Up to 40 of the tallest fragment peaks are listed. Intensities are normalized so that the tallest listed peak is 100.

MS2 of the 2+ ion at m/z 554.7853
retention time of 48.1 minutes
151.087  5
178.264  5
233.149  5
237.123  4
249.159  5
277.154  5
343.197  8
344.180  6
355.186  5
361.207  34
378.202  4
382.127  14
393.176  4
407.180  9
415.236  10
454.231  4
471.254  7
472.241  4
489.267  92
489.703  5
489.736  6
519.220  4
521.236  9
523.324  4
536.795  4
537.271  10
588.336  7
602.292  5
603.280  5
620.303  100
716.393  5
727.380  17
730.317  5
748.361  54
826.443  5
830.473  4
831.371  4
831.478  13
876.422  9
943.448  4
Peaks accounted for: {"233.149": "y(2)", "361.207": "y(3)", "489.267": "y(4)", "588.336": "y(5)", "716.393": "y(6)", "393.176": "b(3)", "521.236": "b(4)", "620.303": "b(5)", "748.361": "b(6)", "876.422": "b(7)", "343.197": "y(3)-H2O", "344.180": "y(3)-NH3", "471.254": "y(4)-H2O", "472.241": "y(4)-NH3", "826.443": "y(7)-H2O", "602.292": "b(5)-H2O", "603.280": "b(5)-NH3", "237.123": "a(2)"}
Possible sequences:
* TYQQVQQTL 99%
Modifications: none
Calculated mass: 1107.5560 Da
Precursor error: +0.0 ppm
Matched intensity: 71%
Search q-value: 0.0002
From protein: RNA-binding protein 42 (RBM42, Q9BTD8)
Organism: Homo sapiens
Measured neutral mass: 1107.556 Da
Order not fixed by the main ion series: T1-Q3, T8-L9

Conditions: Species: Homo sapiens. The sample: material: brain tumor tissue; clinical group: medulloblastoma; extract: HLA class I immunoprecipitation (W6/32). Sample preparation did not include digestion with a protease. The spectra come from Orbitrap Fusion Lumos, and fragmentation was by CID.